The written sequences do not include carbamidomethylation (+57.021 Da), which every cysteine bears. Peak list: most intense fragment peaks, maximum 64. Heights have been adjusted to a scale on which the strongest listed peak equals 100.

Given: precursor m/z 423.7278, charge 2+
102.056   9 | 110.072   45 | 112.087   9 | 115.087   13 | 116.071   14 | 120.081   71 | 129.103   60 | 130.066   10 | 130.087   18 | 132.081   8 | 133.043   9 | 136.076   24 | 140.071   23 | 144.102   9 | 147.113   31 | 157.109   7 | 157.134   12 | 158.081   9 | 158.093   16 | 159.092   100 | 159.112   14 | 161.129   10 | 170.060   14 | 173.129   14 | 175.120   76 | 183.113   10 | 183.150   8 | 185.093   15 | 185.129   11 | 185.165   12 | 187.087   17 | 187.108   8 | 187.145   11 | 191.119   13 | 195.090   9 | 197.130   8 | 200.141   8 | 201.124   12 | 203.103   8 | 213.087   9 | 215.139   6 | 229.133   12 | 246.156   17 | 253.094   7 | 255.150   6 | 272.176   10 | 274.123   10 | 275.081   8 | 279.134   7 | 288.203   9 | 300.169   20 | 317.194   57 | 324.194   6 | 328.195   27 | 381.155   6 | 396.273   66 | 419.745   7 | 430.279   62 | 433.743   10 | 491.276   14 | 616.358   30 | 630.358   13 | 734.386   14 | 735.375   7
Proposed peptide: ETWLAAR [99%]
Modifications: none
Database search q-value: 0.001
From protein: SURF6-domain-containing protein (NCU06090, Q7S482)
Protein's organism: Neurospora crassa
Measured neutral mass: 845.441 Da
Order not shown by the fragments: E1-T2
Fragment assignments:
102.056   9 [a1+] | 110.072   45 [?] | 112.087   9 [R-NH3 immonium] | 115.087   13 [?] | 116.071   14 [?] | 120.081   71 [?] | 129.103   60 [?] | 130.066   10 [?] | 130.087   18 [?] | 132.081   8 [?] | 133.043   9 [?] | 136.076   24 [?] | 140.071   23 [?] | 144.102   9 [?] | 147.113   31 [?] | 157.109   7 [y1-H2O+] | 157.134   12 [?] | 158.081   9 [?] | 158.093   16 [y1-NH3+] | 159.092   100 [W immonium] | 159.112   14 [?] | 161.129   10 [?] | 170.060   14 [?] | 173.129   14 [?] | 175.120   76 [y1+] | 183.113   10 [?] | 183.150   8 [?] | 185.093   15 [?] | 185.129   11 [?] | 185.165   12 [?] | 187.087   17 [?] | 187.108   8 [?] | 187.145   11 [?] | 191.119   13 [?] | 195.090   9 [?] | 197.130   8 [?] | 200.141   8 [?] | 201.124   12 [?] | 203.103   8 [a2+] | 213.087   9 [b2-H2O+] | 215.139   6 [?] | 229.133   12 [y2-NH3+] | 246.156   17 [y2+] | 253.094   7 [?] | 255.150   6 [?] | 272.176   10 [?] | 274.123   10 [?] | 275.081   8 [?] | 279.134   7 [?] | 288.203   9 [?] | 300.169   20 [y3-NH3+] | 317.194   57 [y3+] | 324.194   6 [?] | 328.195   27 [?] | 381.155   6 [?] | 396.273   66 [?] | 419.745   7 [?] | 430.279   62 [y4+] | 433.743   10 [?] | 491.276   14 [?] | 616.358   30 [y5+] | 630.358   13 [?] | 734.386   14 [?] | 735.375   7 [?]

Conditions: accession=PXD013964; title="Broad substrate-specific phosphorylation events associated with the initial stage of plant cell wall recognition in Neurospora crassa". organism=Neurospora crassa. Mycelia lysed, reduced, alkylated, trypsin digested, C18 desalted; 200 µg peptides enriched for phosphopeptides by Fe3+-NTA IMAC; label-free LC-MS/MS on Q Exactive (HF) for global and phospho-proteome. Conditions of this sample: strain: FGSC 2489; genotype: wild type; medium: Vogel's salts, pre-grown on 2% sucrose; treatment: cellobiose; dose: 0.5%; time: 2 minute. Enzyme used for proteolysis: trypsin.